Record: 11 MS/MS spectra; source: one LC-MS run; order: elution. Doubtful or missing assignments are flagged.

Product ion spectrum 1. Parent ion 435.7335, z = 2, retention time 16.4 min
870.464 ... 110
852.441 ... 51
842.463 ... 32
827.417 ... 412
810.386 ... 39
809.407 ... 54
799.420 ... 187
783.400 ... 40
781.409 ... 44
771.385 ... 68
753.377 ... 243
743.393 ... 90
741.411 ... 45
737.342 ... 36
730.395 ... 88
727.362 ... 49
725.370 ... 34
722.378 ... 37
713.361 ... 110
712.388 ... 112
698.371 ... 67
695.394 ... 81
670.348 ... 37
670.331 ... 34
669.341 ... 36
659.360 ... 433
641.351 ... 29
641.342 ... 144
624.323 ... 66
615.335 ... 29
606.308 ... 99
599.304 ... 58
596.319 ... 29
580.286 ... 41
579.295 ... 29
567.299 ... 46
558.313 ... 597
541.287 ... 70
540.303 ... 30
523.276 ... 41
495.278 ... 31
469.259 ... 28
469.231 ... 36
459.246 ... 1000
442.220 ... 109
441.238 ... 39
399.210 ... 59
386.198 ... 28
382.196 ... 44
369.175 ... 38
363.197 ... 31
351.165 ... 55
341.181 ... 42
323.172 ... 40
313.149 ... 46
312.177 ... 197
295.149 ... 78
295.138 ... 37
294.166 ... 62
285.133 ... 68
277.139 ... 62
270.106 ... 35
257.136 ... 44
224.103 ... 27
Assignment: AS(-18.01)ATVFHR
Assignment confidence: strong, 90%
Precursor error: +1.9 ppm | Share of listed intensity explained: 52% | Residues whose order the peaks leave open: H7-R8
Fragment matches: internal FH 285.133, y2-H2O 294.166, b4-H2O 295.138, y2-NH3 295.149, y2 312.177, b4 313.149, internal S(-18.01)ATV 341.181, y3-NH3 442.220, y3 459.246, y4-H2O 540.303, y4 558.313, y5-H2O 641.351, y5 659.360, y6-H2O 712.388, y6 730.395, y7-H2O 781.409, y7 799.420

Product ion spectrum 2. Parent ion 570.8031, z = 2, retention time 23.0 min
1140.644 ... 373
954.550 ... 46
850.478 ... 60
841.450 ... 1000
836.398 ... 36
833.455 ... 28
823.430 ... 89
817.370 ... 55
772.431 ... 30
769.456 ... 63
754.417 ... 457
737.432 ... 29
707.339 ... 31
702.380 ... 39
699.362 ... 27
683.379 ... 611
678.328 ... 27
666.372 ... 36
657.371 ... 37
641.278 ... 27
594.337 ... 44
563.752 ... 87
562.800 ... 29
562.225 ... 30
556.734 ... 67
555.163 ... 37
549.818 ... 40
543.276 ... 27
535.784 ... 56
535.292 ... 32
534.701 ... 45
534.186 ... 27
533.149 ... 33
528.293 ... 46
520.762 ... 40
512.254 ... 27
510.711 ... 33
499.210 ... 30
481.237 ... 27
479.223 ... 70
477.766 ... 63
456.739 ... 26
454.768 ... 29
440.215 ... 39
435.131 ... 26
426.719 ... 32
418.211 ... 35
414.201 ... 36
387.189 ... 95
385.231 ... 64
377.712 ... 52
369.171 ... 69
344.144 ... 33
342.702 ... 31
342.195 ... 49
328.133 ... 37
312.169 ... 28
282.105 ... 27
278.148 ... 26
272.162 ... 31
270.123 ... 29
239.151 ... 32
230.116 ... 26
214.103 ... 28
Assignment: ADISAATT(-18.01)GPVR
Assignment confidence: very weak, 20%
Next best: ADISAAT(-18.01)TGPVR [very weak, 20%]
Fragment matches, taking the likeliest candidate: a3 272.162, y7 2+ 342.195, b4-H2O 369.171, y8 2+ 377.712, b4 387.189, b5-H2O 440.215, y10 2+ 477.766, y11 2+ 535.292, y6-H2O 594.337, y7 683.379, y8 754.417, y9-H2O 823.430, y9 841.450, y10 954.550

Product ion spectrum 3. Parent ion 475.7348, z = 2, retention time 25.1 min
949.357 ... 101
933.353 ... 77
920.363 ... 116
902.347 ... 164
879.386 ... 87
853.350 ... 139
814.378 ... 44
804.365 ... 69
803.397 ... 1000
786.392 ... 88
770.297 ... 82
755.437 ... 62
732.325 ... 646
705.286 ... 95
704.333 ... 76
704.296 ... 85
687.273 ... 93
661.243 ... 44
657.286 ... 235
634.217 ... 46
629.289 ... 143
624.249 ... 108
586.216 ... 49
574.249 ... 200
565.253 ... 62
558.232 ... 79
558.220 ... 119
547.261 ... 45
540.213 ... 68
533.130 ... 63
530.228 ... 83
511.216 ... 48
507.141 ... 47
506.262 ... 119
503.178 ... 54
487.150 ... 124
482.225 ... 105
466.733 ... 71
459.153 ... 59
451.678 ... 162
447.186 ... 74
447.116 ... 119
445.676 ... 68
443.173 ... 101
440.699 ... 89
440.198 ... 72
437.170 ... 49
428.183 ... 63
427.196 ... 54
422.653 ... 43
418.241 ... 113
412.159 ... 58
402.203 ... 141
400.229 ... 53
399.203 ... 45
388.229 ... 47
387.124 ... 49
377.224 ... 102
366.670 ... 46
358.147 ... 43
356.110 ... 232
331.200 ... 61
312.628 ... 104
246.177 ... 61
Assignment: FVS(-18.01)EEMVK
Assignment confidence: weak, 55%
Next best: FVSE(-18.01)EMVK [very weak, 35%]
Fragment matches, taking the likeliest candidate: y2 246.177, y3 377.224, y7 2+ 402.203, b4-H2O 427.196, internal S(-18.01)EEM 459.153, parent-H2O 2+ 466.733, y4 506.262, b5 574.249, b6-H2O 687.273, y6 704.333, b6 705.286, y7 803.397, b7 804.365

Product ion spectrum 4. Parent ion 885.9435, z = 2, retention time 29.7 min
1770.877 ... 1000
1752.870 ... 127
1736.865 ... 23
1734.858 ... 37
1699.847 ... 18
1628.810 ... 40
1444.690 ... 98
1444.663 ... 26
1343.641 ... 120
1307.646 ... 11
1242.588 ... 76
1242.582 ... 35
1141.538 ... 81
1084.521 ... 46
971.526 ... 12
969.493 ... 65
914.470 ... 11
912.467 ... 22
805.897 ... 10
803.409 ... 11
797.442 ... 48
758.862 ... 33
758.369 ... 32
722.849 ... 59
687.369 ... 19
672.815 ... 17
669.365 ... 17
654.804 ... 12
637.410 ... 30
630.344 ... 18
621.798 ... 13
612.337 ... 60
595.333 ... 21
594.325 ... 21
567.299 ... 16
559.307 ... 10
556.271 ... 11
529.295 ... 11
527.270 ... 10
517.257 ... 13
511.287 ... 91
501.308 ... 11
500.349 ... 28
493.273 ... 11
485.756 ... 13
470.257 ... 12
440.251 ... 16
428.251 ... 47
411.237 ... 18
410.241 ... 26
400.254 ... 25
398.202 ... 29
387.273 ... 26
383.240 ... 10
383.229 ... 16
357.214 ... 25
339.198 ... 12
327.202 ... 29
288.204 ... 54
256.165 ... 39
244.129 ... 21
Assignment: AAIATTTGN(+0.98)GDC(+57.02)HLVLR
Assignment confidence: very strong, 99%
Precursor error: -0.3 ppm | Share of listed intensity explained: 78% | Residues whose order the peaks leave open: L16-R17
Fragment matches: b3 256.165, y2 288.204, b4 327.202, internal AIAT 357.214, y3 387.273, a5 400.254, b5-H2O 410.241, b5 428.251, y4 500.349, b6-H2O 511.287, b6 529.295, b7-H2O 612.337, y11 2+ 621.798, b7 630.344, y5 637.410, b8-H2O 669.365, b8 687.369, y13 2+ 722.849, y14 2+ 758.369, y6 797.442, y15-H2O 2+ 805.897, y7 912.467, y8 969.493, y9 1084.521, y10 1141.538, y11 1242.588, y12 1343.641, y13 1444.690, y15 1628.810, y16 1699.847, parent 1770.877

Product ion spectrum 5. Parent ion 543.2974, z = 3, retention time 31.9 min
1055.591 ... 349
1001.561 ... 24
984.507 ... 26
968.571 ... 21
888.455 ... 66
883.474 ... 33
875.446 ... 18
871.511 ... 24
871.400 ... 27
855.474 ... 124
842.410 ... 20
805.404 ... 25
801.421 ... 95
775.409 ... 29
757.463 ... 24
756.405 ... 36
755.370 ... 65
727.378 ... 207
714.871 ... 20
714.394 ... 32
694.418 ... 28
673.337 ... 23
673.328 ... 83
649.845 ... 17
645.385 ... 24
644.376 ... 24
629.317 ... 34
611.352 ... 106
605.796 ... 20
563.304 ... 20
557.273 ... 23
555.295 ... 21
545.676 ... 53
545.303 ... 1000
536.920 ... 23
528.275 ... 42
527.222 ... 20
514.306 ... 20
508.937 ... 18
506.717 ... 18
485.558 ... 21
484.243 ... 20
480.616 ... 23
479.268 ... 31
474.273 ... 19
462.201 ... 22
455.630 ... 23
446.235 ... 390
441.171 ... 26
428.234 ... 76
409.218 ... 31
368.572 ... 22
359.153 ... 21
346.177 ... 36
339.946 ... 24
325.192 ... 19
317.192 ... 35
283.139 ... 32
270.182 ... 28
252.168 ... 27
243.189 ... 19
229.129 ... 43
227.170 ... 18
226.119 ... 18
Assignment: SLKPGQYN(-17.03)LVVEAAR
Assignment confidence: moderate, 65%
Fragment matches: y2-NH3 229.129, internal PGQ 283.139, y3 317.192, y4-H2O 428.234, y4 446.235, b9-NH3 2+ 484.243, y5-NH3 528.275, y5 545.303, b6 611.352, y6 644.376, y13 2+ 714.394, b14 2+ 727.378, b7-H2O 756.405, y7 757.463, b9 984.507

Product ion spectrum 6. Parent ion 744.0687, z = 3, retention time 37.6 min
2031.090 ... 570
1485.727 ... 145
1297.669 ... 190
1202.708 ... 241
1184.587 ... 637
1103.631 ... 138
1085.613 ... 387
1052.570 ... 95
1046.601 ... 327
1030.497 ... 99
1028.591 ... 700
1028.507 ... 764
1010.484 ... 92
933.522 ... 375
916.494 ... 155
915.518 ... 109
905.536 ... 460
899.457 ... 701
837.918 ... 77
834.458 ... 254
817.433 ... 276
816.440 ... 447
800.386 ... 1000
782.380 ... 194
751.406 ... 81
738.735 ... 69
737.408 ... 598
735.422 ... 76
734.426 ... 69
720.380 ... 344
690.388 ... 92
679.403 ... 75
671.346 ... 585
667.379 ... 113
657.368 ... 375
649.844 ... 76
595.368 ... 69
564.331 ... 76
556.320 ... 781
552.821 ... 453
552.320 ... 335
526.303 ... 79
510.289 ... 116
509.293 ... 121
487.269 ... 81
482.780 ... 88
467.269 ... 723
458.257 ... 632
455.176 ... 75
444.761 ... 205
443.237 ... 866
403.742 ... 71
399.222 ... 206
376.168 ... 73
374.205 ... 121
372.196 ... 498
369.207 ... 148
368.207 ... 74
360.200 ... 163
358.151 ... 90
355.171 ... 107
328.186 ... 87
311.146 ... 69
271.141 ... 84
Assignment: QAAVRPNPVIGVEVEDLAGT(-18.01)GR
Assignment confidence: strong, 85%
Precursor error: -1.0 ppm | Share of listed intensity explained: 87% | Residues whose order the peaks leave open: Q1-A2, V4-R5, P6-N7, G19-R22
Fragment matches: b3 271.141, internal VEV 328.186, y4-NH3 355.171, b7-H2O 2+ 360.200, internal RPN 368.207, b7 2+ 369.207, y4 372.196, internal IGVE 399.222, y5 443.237, b9-H2O 2+ 458.257, b9 2+ 467.269, b5-NH3 509.293, b5 526.303, b11 2+ 552.320, b11 2+ 13C 552.821, y6 556.320, b13-H2O 2+ 657.368, y7 671.346, b7-NH3 720.380, b7 737.408, y8-H2O 782.380, y8 800.386, b8-H2O 816.440, b8-NH3 817.433, b8 834.458, y9 899.457, a9 905.536, b9-H2O 915.518, b9-NH3 916.494, b9 933.522, y10-H2O 1010.484, y10 1028.507, b10-H2O 1028.591, b10 1046.601, b11-H2O 1085.613, b11 1103.631, y12 1184.587, b12 1202.708, y13 1297.669, y20 2031.090

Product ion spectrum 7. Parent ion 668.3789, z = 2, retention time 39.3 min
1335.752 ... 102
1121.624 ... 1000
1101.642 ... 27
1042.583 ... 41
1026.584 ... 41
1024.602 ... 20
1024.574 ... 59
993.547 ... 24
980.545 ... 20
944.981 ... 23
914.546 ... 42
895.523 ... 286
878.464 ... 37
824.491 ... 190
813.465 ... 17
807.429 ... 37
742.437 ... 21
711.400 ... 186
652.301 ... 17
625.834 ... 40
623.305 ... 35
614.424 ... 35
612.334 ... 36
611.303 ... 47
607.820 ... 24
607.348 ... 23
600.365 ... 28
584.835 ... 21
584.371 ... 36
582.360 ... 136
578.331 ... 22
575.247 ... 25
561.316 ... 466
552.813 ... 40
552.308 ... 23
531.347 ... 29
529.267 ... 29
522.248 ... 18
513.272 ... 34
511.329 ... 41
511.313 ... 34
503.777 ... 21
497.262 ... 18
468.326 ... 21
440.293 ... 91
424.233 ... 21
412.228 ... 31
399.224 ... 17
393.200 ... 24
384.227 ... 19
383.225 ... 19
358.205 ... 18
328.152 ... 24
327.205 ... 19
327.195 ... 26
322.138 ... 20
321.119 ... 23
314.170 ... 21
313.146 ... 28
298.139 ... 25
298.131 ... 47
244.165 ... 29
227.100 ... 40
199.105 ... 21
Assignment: ITPEALEAAIT(-18.01)PK
Assignment confidence: strong, 90%
Precursor error: -1.0 ppm | Share of listed intensity explained: 71% | Residues whose order the peaks leave open: I1-T2, P12-K13
Fragment matches: y2 244.165, internal PEA 298.139, internal EAL 314.170, y3 327.205, internal TPE 328.152, y4 440.293, y10-H2O 2+ 503.777, y5 511.329, y11-H2O 2+ 552.308, y11 2+ 561.316, y6 582.360, b6-H2O 607.348, internal PEALEA 611.303, y7 711.400, b8-H2O 807.429, y8 824.491, b9-H2O 878.464, y9 895.523, y10 1024.574, y11 1121.624, parent 1335.752

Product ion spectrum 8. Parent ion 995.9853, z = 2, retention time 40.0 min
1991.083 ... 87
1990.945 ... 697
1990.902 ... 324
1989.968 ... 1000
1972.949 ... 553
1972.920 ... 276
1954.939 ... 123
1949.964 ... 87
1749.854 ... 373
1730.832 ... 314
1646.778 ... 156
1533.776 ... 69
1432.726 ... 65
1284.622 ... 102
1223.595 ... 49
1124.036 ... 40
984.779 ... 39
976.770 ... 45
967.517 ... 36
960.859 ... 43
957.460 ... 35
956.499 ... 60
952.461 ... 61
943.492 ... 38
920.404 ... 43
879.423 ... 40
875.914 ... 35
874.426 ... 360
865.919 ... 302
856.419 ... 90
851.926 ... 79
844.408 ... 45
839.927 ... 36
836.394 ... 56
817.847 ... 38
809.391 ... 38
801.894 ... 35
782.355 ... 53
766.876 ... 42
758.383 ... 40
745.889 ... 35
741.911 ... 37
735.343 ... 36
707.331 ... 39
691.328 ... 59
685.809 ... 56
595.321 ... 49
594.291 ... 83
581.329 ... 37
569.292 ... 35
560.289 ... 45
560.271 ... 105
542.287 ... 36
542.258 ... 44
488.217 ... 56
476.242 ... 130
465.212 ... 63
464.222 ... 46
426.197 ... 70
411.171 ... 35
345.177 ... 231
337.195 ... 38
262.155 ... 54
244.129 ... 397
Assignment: FLSQPFHVAEQFTNTPGA
Assignment confidence: strong, 90%
Precursor error: -1.2 ppm | Share of listed intensity explained: 29% | Residues whose order the peaks leave open: F1-L2, S3-Q4, P5-V8, A9-Q11, P16-A18
Fragment matches: y3 244.129, y4 345.177, b4 476.242, y6-H2O 542.258, y6 560.271, y7 707.331, b13 2+ 766.876, y16 2+ 865.919, b15 2+ 874.426, b8 956.499, b11 1284.622, b14 1646.778, y16 1730.832

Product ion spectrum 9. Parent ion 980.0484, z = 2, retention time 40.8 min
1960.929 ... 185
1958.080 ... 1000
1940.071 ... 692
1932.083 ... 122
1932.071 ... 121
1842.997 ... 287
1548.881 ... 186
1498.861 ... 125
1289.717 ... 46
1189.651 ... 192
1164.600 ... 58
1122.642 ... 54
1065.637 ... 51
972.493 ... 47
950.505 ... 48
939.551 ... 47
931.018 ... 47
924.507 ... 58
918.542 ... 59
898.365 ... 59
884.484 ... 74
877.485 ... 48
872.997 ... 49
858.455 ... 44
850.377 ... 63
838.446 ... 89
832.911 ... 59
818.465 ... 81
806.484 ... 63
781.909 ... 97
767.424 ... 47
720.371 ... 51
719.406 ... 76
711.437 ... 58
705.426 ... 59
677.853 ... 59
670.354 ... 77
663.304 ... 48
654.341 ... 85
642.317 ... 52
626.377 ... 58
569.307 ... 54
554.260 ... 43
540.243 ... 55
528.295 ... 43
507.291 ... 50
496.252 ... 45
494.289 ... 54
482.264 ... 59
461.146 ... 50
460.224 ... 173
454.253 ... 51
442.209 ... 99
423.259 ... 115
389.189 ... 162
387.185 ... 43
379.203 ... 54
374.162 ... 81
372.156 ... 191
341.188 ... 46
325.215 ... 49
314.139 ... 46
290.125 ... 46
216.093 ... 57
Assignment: QIM(+15.99)APIVSANVNPALLYK isolated at M+1
Assignment confidence: moderate, 75%
Fragment matches: b3-NH3 372.156, b3 389.189, y3 423.259, b4-H2O 442.209, b4 460.224, b5-NH3 540.243, b6 670.354, b7-CH4SO 705.426, y7 818.465, b8-H2O 838.446, y11 1189.651, y14 1498.861, parent 1958.080

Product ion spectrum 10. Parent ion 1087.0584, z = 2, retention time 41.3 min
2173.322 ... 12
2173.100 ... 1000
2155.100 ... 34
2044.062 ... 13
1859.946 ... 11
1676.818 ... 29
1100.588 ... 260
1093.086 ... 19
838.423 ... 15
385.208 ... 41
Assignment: EAIALPSEHQYGNGVAIFTR
Assignment confidence: weak, 60%
Fragment matches: b4 385.208, y15 2+ 838.423, y17 1859.946, y19 2044.062, parent 2173.100

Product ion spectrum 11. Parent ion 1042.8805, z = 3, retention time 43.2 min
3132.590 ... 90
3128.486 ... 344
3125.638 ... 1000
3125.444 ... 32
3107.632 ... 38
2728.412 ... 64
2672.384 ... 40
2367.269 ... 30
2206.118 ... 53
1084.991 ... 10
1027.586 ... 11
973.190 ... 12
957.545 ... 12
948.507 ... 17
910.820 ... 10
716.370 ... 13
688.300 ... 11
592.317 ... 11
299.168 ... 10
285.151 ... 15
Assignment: VNAIGPGPTLPSVHQAPGEFEAEAAGVLLQR isolated at M+1
Assignment confidence: weak, 55%
Fragment matches: b3 285.151, b7-NH3 592.317, y10 1027.586, y21 2206.118, y27 2728.412, parent 3125.638

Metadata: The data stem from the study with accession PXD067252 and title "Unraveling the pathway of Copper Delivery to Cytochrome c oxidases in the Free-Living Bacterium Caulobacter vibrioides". Species: Caulobacter vibrioides NA1000. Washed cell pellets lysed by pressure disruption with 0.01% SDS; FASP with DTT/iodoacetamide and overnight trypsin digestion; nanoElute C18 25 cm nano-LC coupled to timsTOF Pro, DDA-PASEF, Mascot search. Recorded for this sample: strain: NA1000; material: whole cells. Digested with trypsin. Data acquired on timsTOF Pro.